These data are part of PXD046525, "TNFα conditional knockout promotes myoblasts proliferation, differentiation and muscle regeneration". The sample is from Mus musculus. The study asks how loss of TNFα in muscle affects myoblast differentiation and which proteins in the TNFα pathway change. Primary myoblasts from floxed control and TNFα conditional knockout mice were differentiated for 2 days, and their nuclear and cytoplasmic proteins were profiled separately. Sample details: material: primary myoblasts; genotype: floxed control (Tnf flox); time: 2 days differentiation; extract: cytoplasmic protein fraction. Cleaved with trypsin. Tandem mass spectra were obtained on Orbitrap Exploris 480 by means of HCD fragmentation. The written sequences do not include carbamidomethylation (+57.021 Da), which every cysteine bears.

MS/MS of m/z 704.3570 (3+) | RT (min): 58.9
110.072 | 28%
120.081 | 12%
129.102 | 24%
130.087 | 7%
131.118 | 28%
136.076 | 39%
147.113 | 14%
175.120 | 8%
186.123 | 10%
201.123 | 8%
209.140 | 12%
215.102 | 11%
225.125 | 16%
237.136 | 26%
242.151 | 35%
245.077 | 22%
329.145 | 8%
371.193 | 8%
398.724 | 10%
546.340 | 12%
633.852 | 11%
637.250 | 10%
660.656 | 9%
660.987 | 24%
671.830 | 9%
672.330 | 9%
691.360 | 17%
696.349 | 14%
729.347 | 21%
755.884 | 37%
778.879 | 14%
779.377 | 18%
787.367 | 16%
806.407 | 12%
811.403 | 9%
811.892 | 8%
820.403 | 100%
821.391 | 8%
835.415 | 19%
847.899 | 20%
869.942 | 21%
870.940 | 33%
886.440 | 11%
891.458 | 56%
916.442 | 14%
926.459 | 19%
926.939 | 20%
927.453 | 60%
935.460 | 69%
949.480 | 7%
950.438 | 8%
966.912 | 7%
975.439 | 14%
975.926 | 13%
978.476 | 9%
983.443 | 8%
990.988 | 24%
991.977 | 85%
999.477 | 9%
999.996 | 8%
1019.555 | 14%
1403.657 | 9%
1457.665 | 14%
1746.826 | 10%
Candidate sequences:
1) LQEALVDCYKPTEEFIR, probability 0.99
Modified residues: only the fixed ones; Chemical formula: C94H147N23O30S; Monoisotopic mass: 2110.0405 Da; Share of listed intensity explained: 38%; Bond coverage: 10 of 16; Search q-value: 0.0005; Protein match: Protein phosphatase 1 regulatory subunit 14C (Ppp1r14c, Q8R4S0); Precursor neutral mass: 2110.049 Da; Order not fixed by the main ion series: C8-Y9, P11-I16
Marked peaks: 175.12: y1; 891.46: y7; 1019.56: y8; 671.83: y10 2+; 1457.67: y11; 729.35: y11 2+; 778.88: y12 2+; 835.42: y13 2+; 870.94: y14 2+; 935.46: y15 2+; 999.48: y16 2+; 242.15: b2; 371.19: b3; 926.46: y15-H2O 2+; 926.94: y15-NH3 2+; 990.99: y16-NH3 2+; 225.13: b2-NH3; 329.15: QEA internal; 120.08: F immonium; 136.08: Y immonium; 672.33: y10 2+ 13C; 779.38: y12 2+ 13C